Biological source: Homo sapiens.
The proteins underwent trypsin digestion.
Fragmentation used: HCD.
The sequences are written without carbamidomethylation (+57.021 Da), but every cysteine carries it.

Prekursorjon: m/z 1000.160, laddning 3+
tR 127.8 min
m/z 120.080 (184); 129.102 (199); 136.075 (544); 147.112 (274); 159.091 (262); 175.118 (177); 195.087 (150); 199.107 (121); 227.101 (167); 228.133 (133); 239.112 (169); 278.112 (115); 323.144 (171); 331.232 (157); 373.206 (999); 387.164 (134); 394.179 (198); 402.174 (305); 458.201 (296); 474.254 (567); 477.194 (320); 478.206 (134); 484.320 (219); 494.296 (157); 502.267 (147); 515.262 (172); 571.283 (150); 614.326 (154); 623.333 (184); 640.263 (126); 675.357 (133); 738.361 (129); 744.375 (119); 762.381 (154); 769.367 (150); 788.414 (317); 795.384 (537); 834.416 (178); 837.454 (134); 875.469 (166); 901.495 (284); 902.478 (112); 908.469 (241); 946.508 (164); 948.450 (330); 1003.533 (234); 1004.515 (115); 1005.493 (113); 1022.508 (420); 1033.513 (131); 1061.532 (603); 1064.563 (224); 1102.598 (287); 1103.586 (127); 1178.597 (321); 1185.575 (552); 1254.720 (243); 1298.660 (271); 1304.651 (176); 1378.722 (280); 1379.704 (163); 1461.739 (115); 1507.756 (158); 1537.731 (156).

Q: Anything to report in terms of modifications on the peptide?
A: Yes, the peptide is modified: deamidation on Q21.

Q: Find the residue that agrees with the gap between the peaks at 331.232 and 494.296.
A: The gap is 163.064, which matches tyrosine (Y), residue mass 163.063.

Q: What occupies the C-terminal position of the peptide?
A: It is lysine (K).

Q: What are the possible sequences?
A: THYIVGYNLPSYEYLYNLGDQ(deam)YALK
ID confidence: 90%

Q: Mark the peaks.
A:
| m/z | ion |
|---|---|
| 129.102 | y1-H2O |
| 136.075 | imm Y |
| 147.112 | y1 |
| 228.133 | internal-NL |
| 239.112 | b2 |
| 278.112 | internal-YN |
| 331.232 | y3 |
| 402.174 | b3 |
| 477.194 | internal-PSYE |
| 494.296 | y4 |
| 515.262 | b4 |
| 571.283 | b10-NH3 2+ |
| 614.326 | b5 |
| 623.333 | y5 |
| 640.263 | internal-PSYEY |
| 738.361 | y6 |
| 769.367 | b13 2+ |
| 795.384 | y7 |
| 834.416 | b7 |
| 908.469 | y8 |
| 948.450 | b8 |
| 1004.515 | y9-H2O |
| 1005.493 | y9-NH3 |
| 1022.508 | y9 |
| 1061.532 | b9 |
| 1185.575 | y10 |
| 1298.660 | y11 |
| 1461.739 | y12 |
| 1537.731 | b13 |

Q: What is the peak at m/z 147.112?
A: The signal at m/z 147.112 corresponds to y1, namely the last residue (K), charge 1+.

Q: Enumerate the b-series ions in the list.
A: b2, b3, b4, b5, b7, b8, b9 and b13.

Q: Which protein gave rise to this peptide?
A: Dolichyl-diphosphooligosaccharide--protein glycosyltransferase subunit 1 (RPN1, P04843), residues 328 to 352.